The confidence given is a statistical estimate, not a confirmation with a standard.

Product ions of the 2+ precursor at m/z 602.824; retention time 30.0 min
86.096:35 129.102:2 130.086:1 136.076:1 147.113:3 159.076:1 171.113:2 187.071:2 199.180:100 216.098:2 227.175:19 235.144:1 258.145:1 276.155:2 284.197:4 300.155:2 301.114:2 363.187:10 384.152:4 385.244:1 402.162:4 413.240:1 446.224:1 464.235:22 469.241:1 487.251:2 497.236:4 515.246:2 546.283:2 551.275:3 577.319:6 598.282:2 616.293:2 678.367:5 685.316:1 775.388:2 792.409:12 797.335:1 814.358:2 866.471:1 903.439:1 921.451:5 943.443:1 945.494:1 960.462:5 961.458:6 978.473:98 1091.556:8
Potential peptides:
1) LIGENTITSEK | 99%
Modified residues: none | Elemental formula: C51H89N13O20 | Monoisotopic mass: 1203.6347 Da | Neutral mass: 1203.633 Da | Order not shown by the fragments: none
Ion assignments: immonium L/I (86.096); y1-18 (129.102); y1-17 (130.086); y1 (147.113); int GE-28 (159.076); int IG (171.113); int GE (187.071); a2 (199.180); int NT (216.098); b2 (227.175); y2-18 (258.145); y2 (276.155); b3 (284.197); int IGE (300.155); int GEN (301.114); y3 (363.187); a4 (385.244); int GENT (402.162); b4 (413.240); y4-18 (446.224); y4 (464.235); y10(2+) (546.283); y5 (577.319); y6 (678.367); y7-17 (775.388); y7 (792.409); y8-18 (903.439); y8 (921.451); y9-18 (960.462); y9-18 iso1 (961.458); y9 (978.473); y10 (1091.556)

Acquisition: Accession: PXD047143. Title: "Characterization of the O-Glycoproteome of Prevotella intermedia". Source organism: Prevotella intermedia ATCC 25611 = DSM 20706. Sample details: strain: ATCC 25611. Digestion was done with trypsin. Source instrument: Orbitrap Fusion Lumos.